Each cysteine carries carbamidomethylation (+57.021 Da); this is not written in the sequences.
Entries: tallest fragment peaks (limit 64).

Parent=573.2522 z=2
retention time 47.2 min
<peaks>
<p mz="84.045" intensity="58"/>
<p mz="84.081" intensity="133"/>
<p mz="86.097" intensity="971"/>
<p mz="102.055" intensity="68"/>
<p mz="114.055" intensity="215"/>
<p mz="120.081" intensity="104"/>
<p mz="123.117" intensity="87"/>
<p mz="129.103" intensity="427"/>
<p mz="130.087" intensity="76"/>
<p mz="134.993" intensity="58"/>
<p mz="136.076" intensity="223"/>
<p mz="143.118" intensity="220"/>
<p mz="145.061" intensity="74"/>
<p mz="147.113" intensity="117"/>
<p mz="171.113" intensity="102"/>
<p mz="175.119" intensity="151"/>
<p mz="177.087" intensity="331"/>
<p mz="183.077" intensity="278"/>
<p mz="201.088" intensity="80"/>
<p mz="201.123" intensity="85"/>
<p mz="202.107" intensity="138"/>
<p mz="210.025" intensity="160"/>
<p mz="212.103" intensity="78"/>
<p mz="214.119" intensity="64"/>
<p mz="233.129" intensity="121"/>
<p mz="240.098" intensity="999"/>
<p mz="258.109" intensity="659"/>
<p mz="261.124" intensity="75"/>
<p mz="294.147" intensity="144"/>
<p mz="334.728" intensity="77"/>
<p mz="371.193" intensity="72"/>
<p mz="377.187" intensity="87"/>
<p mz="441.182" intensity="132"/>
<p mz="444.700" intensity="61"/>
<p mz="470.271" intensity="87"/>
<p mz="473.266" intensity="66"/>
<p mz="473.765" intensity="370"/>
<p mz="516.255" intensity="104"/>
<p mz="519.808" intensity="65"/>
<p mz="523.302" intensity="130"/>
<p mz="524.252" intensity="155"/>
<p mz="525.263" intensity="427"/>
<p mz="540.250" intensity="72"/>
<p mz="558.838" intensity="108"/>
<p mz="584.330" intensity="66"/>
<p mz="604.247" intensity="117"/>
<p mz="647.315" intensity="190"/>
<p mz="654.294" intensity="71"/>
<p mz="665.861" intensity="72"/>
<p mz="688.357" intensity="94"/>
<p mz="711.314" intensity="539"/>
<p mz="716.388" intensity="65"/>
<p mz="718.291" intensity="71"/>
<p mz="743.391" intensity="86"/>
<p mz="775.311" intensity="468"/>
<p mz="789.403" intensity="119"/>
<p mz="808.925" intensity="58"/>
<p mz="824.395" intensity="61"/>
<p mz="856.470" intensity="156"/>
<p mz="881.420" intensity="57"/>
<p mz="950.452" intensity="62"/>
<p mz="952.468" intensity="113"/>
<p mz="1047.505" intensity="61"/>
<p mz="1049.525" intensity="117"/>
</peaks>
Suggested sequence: [Acetyl]-ASGLGNYM[Oxidation]M[Oxidation]K (prob. 0.99)
Modifications: acetylation on the N-terminus, oxidation on M8 and oxidation on M9
Formula: C47H76N12O17S2
Explained intensity: 61%
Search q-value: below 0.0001
Measured neutral mass: 1144.490 Da
Identified fragments:
  240.10 b3-H2O
  86.10 Imm-L/I
  258.11 b3
  711.31 y6-CH4SO
  775.31 y6
  129.10 y1-H2O
  183.08 b2-H2O
  136.08 Imm-Y
  143.12 GL-CO internal
  114.06 b1
  524.25 b6-H2O
  294.15 y2
  84.08 Imm-K-NH3
  441.18 y3
  147.11 y1
  604.25 y4
  171.11 GL internal
  377.19 y3-CH4SO
  201.09 b2
  130.09 y1-NH3
  145.06 SG internal
  540.25 y4-CH4SO
  371.19 b4
  654.29 y5-CH4SO
  718.29 y5
  824.40 y7-CH4SO
  444.70 y7 2+
  881.42 y8-CH4SO

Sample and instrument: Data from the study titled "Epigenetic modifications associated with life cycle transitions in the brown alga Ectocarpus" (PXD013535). Sample from Ectocarpus siliculosus. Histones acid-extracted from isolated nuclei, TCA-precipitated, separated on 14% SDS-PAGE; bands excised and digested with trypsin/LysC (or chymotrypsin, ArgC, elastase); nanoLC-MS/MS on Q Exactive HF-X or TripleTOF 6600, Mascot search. The sample: strain: Ec32; material: histones from isolated nuclei; extract: acid-extracted histones, SDS-PAGE gel band, protease digest. Peptides were generated by digestion with trypsin. The fragmentation method was HCD, and the measurements were made on Q Exactive HF-X.